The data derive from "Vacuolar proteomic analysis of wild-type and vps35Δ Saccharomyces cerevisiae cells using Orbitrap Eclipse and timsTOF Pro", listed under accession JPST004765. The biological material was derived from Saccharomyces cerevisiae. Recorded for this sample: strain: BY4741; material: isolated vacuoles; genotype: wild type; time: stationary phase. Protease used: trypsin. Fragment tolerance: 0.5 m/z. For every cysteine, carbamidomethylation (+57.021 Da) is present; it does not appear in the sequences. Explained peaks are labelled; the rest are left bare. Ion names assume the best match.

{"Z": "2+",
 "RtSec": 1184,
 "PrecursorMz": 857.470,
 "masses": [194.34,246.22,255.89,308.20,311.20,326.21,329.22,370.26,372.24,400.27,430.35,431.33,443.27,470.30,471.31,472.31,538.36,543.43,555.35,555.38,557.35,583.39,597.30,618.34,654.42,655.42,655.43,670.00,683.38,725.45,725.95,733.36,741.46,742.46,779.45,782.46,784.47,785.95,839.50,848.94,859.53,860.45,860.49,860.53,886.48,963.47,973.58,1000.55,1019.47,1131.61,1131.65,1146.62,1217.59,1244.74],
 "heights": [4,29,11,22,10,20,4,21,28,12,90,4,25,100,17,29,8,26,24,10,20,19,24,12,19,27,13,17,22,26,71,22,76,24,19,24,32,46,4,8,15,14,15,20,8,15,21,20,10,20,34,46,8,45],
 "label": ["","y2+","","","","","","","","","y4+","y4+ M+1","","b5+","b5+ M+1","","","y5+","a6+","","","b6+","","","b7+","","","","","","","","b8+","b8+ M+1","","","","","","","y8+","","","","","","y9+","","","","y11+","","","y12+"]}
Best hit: GELAVLASNDNSIALVK - very strong
Modifications: none
Calculated monoisotopic mass: 1712.9309 Da
Intensity explained: 41%
Bonds covered: 8 of 16
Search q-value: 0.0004
Species: Saccharomyces cerevisiae
Precursor neutral mass: 1712.925 Da